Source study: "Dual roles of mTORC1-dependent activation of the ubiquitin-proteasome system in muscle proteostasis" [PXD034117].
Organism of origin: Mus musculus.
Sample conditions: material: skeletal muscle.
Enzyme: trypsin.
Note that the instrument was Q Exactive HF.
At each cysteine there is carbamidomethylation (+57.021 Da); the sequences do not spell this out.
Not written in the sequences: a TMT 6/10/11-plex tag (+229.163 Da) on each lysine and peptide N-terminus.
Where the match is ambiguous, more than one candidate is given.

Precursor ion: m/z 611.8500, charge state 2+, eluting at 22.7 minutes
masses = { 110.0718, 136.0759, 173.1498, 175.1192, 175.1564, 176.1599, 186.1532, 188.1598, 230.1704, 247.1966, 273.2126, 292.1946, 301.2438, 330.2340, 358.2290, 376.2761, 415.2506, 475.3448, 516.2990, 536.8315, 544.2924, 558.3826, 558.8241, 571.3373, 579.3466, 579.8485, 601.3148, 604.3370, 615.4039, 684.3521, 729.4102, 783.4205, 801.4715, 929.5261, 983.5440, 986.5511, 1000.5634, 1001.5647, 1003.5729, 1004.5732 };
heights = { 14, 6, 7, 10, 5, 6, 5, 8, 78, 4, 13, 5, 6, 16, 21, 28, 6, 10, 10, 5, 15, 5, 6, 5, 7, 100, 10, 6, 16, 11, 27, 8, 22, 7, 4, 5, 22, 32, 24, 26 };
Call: QGEGM[+15.9949]VK (99%)
Mods: oxidation on M5
Monoisotopic mass: 1221.6793 Da
Precursor error: +5.0 ppm
Matched intensity: 57%
Taxon: Mus musculus
Order taken from the database: none
Fragment matches: 376.2761 [y1], 475.3448 [y2], 358.2290 [b1], 415.2506 [b2], 544.2924 [b3], 601.3148 [b4], 558.3826 [y3-CH4SO], 615.4039 [y4-CH4SO], 801.4715 [y6-CH4SO], 684.3521 [b5-CH4SO], 783.4205 [b6-CH4SO], 330.2340 [a1], 516.2990 [a3], 579.8485 [p-CH4SO 2+], 230.1704 [cleaved tag]